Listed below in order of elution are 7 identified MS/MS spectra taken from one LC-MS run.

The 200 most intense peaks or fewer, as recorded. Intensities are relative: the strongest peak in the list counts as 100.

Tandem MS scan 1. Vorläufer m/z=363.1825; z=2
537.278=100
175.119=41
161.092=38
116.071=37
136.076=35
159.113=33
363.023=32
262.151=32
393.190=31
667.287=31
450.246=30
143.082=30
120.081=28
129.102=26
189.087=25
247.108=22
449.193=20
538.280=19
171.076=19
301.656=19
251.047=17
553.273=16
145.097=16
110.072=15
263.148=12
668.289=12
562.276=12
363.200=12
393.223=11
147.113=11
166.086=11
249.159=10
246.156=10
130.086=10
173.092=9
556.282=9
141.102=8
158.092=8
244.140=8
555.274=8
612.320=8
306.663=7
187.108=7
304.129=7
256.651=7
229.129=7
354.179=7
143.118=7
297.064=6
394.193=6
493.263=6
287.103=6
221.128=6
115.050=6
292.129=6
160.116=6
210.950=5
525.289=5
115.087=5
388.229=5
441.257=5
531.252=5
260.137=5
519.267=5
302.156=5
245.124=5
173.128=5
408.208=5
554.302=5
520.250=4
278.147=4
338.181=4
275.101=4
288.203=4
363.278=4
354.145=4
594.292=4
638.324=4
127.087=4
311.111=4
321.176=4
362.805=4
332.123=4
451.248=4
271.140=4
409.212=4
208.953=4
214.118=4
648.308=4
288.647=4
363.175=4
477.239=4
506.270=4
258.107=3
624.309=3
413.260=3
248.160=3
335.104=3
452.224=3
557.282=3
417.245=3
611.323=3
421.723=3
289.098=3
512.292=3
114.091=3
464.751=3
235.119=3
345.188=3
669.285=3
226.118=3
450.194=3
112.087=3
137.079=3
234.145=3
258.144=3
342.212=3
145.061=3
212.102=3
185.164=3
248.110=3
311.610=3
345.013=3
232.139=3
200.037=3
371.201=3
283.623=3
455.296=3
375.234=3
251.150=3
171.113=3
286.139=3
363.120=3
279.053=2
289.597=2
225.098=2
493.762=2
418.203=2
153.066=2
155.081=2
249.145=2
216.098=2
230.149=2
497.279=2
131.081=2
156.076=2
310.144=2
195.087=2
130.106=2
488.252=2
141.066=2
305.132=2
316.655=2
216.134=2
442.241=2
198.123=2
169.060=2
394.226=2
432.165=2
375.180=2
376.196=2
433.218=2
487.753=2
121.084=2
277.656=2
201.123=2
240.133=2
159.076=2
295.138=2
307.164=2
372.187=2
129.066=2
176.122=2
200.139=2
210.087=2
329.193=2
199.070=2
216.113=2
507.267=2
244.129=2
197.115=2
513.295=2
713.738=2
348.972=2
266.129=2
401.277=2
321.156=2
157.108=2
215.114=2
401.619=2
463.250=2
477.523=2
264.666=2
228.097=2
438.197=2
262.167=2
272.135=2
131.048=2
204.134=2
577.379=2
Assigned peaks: 537.278: y5, 175.119: y1, 161.092: a2, 450.246: y4, 120.081: F immonium, 189.087: b2, 538.280: y5 isotope, 171.076: b2-H2O, 393.223: y3, 246.156: y2, 158.092: y1-NH3, 229.129: y2-NH3, 354.179: prec-H2O^2, 292.129: internal-SGF, 260.137: y5-H2O^2, 519.267: y5-H2O, 520.250: y5-NH3, 638.324: y6, 451.248: y4 isotope, 258.107: b3-H2O, 112.087: R-NH3 immonium, 394.226: y3 isotope, 376.196: y3-NH3, 433.218: y4-NH3, 121.084: F immonium isotope, 176.122: y1 isotope, 157.108: y1-H2O
Match: STSGFAR, 99%
Monoisotopic mass: 724.3504 Da
Share of listed intensity explained: 28%
Protein match: Uncharacterized protein (A0A0F7SRS1)
Precursor neutral mass: 724.350 Da

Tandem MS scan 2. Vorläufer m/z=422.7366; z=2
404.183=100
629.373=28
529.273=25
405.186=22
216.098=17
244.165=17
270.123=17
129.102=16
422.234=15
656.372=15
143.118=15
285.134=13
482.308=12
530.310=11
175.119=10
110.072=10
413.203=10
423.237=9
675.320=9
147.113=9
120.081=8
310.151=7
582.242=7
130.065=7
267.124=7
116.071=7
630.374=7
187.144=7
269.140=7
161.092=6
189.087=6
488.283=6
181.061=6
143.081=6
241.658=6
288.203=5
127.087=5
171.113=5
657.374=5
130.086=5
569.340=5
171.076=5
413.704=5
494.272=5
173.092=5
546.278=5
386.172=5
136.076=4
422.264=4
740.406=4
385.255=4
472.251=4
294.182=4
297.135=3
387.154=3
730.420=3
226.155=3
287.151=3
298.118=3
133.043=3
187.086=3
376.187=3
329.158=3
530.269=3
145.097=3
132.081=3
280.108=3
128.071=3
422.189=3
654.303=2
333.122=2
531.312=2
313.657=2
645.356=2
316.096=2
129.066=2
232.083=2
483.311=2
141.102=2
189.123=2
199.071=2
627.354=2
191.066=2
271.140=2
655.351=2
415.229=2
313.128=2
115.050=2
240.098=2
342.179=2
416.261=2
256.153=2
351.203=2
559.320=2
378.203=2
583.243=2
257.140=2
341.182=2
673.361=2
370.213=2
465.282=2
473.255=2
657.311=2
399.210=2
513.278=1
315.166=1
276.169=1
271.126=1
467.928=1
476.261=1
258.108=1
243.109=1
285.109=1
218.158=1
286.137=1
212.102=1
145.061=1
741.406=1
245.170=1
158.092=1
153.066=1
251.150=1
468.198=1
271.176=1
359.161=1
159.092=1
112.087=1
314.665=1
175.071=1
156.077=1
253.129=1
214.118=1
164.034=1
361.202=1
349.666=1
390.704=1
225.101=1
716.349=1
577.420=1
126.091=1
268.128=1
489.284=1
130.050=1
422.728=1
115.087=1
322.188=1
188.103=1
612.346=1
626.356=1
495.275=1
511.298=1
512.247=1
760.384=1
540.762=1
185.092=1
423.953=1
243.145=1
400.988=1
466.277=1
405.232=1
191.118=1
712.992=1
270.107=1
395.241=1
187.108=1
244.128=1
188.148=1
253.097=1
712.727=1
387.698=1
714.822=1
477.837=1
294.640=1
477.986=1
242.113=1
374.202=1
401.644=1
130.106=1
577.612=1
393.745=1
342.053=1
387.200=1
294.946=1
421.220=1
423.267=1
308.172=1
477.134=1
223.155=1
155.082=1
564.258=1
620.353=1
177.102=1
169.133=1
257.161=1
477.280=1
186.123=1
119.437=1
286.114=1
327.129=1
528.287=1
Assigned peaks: 629.373: y5, 216.098: b2, 530.310: y4, 175.119: y1, 630.374: y5 isotope, 288.203: y2, 740.406: y6-NH3, 531.312: y4 isotope, 199.071: b2-NH3, 416.261: y3, 257.140: y4-NH3^2, 513.278: y4-NH3, 315.166: b3, 741.406: y6-NH3 isotope, 158.092: y1-NH3, 271.176: y2-NH3, 112.087: R-NH3 immonium, 188.103: a2, 612.346: y5-NH3
Match: SQVNQLR, 90%
Monoisotopic mass: 843.4563 Da
Share of listed intensity explained: 13%
Protein match: NADH:ubiquinone oxidoreductase, NDUFA9/39kDa subunit (A0A0F7SWF4)
Precursor neutral mass: 843.459 Da

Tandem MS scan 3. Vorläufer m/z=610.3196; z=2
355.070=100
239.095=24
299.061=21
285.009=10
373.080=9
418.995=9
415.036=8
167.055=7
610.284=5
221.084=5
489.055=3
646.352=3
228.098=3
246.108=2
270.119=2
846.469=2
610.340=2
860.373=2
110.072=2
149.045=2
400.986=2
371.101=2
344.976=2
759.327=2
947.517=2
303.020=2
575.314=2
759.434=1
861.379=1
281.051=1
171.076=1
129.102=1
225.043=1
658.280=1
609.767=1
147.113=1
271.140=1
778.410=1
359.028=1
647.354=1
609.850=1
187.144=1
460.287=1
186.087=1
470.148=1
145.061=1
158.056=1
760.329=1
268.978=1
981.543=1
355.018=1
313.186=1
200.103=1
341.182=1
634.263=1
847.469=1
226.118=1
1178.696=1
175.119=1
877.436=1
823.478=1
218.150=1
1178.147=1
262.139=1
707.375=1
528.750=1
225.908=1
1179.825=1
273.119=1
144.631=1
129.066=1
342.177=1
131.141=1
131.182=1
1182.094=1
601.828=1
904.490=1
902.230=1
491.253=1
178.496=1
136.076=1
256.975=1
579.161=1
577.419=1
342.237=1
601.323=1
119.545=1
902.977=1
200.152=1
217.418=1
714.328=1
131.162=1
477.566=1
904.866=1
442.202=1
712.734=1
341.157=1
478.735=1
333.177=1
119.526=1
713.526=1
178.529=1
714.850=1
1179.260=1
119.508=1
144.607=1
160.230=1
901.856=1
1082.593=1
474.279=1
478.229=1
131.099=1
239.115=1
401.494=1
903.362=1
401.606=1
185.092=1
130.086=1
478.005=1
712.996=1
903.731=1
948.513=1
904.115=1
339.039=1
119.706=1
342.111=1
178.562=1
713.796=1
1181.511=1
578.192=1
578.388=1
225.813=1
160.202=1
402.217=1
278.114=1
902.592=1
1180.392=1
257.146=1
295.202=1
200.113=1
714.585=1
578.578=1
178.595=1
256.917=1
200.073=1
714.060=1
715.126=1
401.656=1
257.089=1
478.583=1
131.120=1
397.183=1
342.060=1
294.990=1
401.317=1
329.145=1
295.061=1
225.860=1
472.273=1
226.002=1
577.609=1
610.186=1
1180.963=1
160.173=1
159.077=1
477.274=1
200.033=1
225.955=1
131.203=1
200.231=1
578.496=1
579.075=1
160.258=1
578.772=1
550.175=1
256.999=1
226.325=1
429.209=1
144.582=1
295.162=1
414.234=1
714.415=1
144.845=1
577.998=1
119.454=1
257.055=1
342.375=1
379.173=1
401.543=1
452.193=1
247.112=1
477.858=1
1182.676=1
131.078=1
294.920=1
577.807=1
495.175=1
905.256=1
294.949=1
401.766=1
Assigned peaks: 646.352: y5, 846.469: y7, 947.517: y8, 575.314: y4, 759.434: y6, 129.102: y1-H2O, 147.113: y1, 647.354: y5 isotope, 460.287: y3, 186.087: b3, 847.469: y7 isotope, 218.150: y2, 528.750: b11-NH3^2, 273.119: b4, 129.066: b2, 130.086: y1-NH3, 948.513: y8 isotope
Match: GAGSTSLADK[GG]AK, 90%
Monoisotopic mass: 1218.6204 Da
Share of listed intensity explained: 6%
Protein match: Obg-like ATPase 1 (A0A0F7SGJ1)
Precursor neutral mass: 1218.625 Da

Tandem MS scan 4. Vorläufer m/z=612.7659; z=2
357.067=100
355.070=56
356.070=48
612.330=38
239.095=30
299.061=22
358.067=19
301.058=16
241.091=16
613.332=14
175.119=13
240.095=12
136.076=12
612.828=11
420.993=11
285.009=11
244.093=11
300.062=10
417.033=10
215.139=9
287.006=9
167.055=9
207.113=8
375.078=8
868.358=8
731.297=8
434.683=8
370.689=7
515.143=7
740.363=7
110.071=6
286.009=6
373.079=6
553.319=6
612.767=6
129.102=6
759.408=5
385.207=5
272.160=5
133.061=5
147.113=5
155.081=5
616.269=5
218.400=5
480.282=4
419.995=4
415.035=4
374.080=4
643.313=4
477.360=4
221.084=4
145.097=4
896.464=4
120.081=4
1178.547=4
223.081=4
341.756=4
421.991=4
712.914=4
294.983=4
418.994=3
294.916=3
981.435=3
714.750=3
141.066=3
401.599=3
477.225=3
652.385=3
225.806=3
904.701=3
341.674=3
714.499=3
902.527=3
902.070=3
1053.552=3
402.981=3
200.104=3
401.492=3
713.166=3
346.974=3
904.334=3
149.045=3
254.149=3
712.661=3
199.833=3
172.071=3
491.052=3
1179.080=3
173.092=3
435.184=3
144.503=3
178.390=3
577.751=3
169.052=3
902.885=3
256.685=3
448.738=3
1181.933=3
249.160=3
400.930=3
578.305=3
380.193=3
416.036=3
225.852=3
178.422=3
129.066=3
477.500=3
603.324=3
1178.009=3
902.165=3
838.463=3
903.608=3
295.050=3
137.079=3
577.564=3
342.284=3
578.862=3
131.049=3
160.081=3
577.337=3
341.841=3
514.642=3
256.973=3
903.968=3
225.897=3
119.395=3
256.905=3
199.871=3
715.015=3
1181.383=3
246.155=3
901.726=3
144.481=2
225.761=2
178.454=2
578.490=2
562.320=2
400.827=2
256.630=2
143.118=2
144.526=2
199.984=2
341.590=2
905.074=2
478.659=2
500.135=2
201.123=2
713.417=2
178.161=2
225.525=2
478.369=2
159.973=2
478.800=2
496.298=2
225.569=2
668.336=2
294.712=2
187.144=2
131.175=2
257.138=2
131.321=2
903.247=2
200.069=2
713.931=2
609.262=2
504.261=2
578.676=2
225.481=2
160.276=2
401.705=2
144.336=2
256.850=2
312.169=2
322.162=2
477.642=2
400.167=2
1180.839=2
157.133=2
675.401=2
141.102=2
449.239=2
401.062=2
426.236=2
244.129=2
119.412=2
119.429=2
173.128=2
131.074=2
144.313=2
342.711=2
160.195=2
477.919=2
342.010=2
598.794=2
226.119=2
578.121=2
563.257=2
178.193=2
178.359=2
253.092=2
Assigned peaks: 175.119: y1, 136.076: Y immonium, 244.093: b2, 868.358: y6, 731.297: y5, 434.683: y6^2, 110.071: H immonium, 612.767: prec^2, 616.269: y4, 981.435: y7, 435.184: y6^2 isotope, 137.079: Y immonium isotope, 609.262: b5
Match: DQLHDYYDR, 90%
Monoisotopic mass: 1223.5207 Da
Share of listed intensity explained: 8%
Protein match: Acetyl-CoA hydrolase (A0A0F7SFX9)
Precursor neutral mass: 1223.517 Da
Likely interfering peptide: ATAGSYIASGTVK, charge 2, m/z 613.32; its peaks: 147.113: y1, 173.092: b2, 244.129: b3, 562.320: y6, 675.401: y7, 838.463: y8, 1053.552: y11

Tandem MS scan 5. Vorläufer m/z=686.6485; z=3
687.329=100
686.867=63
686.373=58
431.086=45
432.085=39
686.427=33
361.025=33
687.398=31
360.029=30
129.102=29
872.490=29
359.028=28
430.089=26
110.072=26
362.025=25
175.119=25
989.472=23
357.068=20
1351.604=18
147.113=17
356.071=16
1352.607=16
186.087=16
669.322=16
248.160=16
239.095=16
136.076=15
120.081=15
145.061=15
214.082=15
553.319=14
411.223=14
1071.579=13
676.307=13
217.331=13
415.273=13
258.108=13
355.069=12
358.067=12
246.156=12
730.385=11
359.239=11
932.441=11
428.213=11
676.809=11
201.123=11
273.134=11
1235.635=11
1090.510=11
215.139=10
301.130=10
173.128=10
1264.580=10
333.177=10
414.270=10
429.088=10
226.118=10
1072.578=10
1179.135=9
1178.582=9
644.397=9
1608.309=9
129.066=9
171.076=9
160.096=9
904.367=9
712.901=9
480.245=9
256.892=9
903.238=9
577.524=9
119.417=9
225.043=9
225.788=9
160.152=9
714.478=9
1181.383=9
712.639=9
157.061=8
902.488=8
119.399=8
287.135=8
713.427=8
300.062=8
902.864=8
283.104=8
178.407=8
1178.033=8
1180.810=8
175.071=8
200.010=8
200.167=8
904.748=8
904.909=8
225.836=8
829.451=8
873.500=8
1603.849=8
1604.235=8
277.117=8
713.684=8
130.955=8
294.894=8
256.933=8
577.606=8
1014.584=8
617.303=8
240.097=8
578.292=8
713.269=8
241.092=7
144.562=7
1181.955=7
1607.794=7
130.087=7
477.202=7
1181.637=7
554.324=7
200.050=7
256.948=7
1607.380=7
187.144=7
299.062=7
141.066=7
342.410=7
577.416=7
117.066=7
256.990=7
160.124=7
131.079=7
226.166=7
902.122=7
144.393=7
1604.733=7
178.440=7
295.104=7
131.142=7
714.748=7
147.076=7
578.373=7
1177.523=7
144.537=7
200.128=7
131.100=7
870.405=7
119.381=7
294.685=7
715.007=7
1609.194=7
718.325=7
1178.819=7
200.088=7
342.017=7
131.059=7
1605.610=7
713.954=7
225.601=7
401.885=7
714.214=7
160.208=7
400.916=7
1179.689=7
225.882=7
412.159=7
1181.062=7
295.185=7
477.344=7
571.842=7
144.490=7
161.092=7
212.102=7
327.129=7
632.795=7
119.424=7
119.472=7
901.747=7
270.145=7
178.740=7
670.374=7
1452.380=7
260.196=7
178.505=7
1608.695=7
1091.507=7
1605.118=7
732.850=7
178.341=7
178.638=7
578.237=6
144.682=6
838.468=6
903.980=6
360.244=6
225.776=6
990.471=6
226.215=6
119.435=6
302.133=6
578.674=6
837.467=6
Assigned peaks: 129.102: y1-H2O, 110.072: H immonium, 989.472: y9, 1351.604: y13, 147.113: y1, 1352.607: y13 isotope, 120.081: F immonium, 145.061: b2, 214.082: b3-H2O, 676.307: y13^2, 730.385: y6, 932.441: y8, 676.809: y13^2 isotope, 1090.510: y10, 1264.580: y12, 333.177: y3, 480.245: y4, 904.909: y18-H2O^2, 617.303: y5, 130.087: y1-NH3, 117.066: a2, 870.405: y17^2, 632.795: y12^2, 1091.507: y10 isotope, 732.850: y14^2, 990.471: y9 isotope
Match: GSSSTSSISSSTGSDLHFGEK, 99%
Monoisotopic mass: 2056.9185 Da
Share of listed intensity explained: 15%
Protein match: non-specific serine/threonine protein kinase (A0A0F7SHA9)
Precursor neutral mass: 2056.924 Da

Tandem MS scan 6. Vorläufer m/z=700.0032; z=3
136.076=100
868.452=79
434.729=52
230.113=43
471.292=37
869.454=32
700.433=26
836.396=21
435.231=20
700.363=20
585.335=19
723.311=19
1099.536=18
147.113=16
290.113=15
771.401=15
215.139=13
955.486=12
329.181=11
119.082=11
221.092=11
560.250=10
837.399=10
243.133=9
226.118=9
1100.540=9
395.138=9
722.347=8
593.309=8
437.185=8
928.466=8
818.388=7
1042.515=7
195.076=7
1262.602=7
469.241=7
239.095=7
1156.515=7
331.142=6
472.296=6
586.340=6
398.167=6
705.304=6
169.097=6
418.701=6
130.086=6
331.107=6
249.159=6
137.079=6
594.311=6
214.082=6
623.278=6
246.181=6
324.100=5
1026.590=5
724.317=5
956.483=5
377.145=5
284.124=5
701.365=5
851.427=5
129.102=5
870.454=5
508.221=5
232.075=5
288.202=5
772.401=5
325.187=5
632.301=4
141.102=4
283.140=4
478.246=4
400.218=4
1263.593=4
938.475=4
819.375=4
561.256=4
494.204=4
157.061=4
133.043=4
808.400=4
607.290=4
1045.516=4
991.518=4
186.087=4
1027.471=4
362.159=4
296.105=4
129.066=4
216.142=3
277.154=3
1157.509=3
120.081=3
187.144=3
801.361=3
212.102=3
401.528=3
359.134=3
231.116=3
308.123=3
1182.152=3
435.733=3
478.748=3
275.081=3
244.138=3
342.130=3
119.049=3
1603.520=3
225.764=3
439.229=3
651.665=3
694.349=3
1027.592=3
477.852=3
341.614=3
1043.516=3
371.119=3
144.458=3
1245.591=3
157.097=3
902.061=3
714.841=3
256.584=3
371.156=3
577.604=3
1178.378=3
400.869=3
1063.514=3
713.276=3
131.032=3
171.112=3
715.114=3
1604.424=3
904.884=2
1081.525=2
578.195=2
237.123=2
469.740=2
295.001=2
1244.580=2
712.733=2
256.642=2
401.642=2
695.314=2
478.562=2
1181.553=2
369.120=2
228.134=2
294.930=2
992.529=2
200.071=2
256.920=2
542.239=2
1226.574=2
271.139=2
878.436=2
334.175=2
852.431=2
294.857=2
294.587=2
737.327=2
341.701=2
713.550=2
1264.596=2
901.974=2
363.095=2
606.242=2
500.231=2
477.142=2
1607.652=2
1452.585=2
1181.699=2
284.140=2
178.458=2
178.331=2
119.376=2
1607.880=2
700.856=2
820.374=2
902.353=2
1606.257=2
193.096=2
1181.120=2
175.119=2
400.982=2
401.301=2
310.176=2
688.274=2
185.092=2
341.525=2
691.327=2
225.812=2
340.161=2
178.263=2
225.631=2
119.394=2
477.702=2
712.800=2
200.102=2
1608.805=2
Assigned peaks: 136.076: Y immonium, 868.452: y8, 434.729: y8^2, 230.113: b2, 471.292: y4, 869.454: y8 isotope, 836.396: b7, 435.231: y8^2 isotope, 585.335: y5, 723.311: b6, 1099.536: y11, 147.113: y1, 290.113: internal-YGS-H2O, 771.401: y7, 955.486: y9, 329.181: b3, 221.092: internal-YG, 560.250: b5, 837.399: b7 isotope, 226.118: internal-PQ, 1100.540: y11 isotope, 395.138: internal-AC[Carbamidomethyl]Y, 437.185: internal-C[Carbamidomethyl]YL, 818.388: b7-H2O, 1042.515: y10, 1262.602: y12, 469.241: y9-H2O^2, 331.142: internal-VAC[Carbamidomethyl], 472.296: y4 isotope, 586.340: y5 isotope, 398.167: internal-PADN, 705.304: b6-H2O, 169.097: internal-PA, 130.086: y1-NH3, 249.159: internal-YL-CO, 137.079: Y immonium isotope, 623.278: internal-PADNPQ, 246.181: y2, 324.100: internal-C[Carbamidomethyl]Y, 724.317: b6 isotope, 956.483: y9 isotope, 284.124: internal-PAD, 851.427: y8-NH3, 129.102: y1-H2O, 870.454: y8 2nd isotope, 508.221: internal-AC[Carbamidomethyl]YL, 232.075: internal-AC[Carbamidomethyl], 772.401: y7 isotope, 325.187: internal-PQV, 141.102: internal-PA-CO, 478.246: y9^2, 400.218: b4, 819.375: b7-NH3, 561.256: b5 isotope, 494.204: internal-VAC[Carbamidomethyl]Y, 133.043: C(cam) immonium, 808.400: a7, 296.105: internal-C[Carbamidomethyl]Y-CO, 277.154: internal-YL, 212.102: b2-H2O, 231.116: b2 isotope, 308.123: internal-YGS, 435.733: y8^2 2nd isotope, 478.748: y9^2 isotope, 439.229: internal-NPQV, 1043.516: y10 isotope, 1245.591: y12-H2O isotope, 157.097: internal-SP-CO, 371.156: internal-SPAD, 171.112: internal-VA, 1081.525: y11-H2O, 469.740: y9-H2O^2 isotope, 1244.580: y12-H2O, 695.314: a6, 228.134: internal-QV, 542.239: b5-H2O, 334.175: internal-LYG, 852.431: y8-NH3 isotope, 820.374: b7-NH3 isotope, 193.096: internal-YG-CO, 185.092: internal-SP, 340.161: internal-NPQ
Match: TQVAC[Carbamidomethyl]YLYGSSPADNPQVK, 99%
Monoisotopic mass: 2096.9837 Da
Share of listed intensity explained: 66%
Protein match: Pre-mrna-processing-splicing factor (A0A0F7STH4)
Precursor neutral mass: 2096.988 Da

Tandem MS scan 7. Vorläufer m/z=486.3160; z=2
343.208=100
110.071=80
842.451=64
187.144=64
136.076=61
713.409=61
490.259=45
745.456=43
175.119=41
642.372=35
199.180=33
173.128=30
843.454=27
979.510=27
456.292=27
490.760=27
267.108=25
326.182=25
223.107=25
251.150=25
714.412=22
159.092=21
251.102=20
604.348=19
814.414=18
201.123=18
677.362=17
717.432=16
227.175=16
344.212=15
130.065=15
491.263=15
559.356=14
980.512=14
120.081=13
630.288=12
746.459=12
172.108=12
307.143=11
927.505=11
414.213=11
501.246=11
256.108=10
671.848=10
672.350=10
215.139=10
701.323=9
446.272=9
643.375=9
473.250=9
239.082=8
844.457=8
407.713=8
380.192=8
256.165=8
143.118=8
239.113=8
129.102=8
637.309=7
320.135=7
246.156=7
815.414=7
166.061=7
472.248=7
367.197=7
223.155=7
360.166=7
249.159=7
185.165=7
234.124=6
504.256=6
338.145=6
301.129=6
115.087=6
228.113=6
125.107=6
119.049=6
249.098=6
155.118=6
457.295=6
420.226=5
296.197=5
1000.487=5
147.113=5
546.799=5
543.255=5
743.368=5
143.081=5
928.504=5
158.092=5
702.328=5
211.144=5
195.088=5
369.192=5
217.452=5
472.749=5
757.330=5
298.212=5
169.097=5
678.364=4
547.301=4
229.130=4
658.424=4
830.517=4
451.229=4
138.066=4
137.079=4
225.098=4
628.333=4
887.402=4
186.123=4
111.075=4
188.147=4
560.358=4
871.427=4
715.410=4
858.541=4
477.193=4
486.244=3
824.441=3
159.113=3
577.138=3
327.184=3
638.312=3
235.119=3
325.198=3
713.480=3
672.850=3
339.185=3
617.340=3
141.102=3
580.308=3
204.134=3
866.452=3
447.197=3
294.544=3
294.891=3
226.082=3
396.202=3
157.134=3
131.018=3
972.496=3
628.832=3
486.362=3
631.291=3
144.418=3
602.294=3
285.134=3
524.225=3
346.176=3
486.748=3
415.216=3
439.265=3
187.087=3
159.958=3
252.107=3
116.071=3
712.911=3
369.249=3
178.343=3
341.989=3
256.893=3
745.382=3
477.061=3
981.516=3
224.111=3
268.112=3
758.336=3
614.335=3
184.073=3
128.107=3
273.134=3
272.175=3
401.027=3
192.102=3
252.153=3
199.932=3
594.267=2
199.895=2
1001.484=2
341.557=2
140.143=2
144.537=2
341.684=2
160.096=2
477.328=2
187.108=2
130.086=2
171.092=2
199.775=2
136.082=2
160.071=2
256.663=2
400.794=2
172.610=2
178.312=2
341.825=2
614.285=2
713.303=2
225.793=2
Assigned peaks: 745.456: y7, 175.119: y1, 199.180: a2, 227.175: b2, 559.356: y5, 746.459: y7 isotope, 446.272: y4, 296.197: b3-H2O, 158.092: y1-NH3, 658.424: y6, 560.358: y5 isotope, 858.541: y8
Match: LLSVITIGR, 90%
Monoisotopic mass: 970.6175 Da
Share of listed intensity explained: 10%
Protein match: Isoleucine--tRNA ligase, cytoplasmic (A0A0F7SKY3)
Precursor neutral mass: 970.617 Da
Likely interfering peptide: LSYLHEAWLPAR, charge 3, m/z 485.93; its peaks: 201.123: b2, 246.156: y2, 343.208: y3, 456.292: y4, 642.372: y5, 713.409: y6, 743.368: b6, 814.414: b7, 842.451: y7, 979.510: y8, 1000.487: b8

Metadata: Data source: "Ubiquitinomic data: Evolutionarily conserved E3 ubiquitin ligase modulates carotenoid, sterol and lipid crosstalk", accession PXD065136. The material is from Phaffia rhodozyma. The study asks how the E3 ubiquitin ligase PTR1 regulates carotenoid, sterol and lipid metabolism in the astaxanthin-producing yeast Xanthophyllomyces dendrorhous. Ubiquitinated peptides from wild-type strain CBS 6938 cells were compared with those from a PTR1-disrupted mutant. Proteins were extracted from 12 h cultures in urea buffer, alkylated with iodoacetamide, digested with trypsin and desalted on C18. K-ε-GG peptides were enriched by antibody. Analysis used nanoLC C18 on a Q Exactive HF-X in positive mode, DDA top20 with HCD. Sample details: strain: CBS 6938; material: cells; time: 12 h culture; extract: K-ε-GG ubiquitin remnant peptide enrichment. Digestion enzyme: trypsin. Instrument: Q Exactive HF-X (fragmentation by HCD).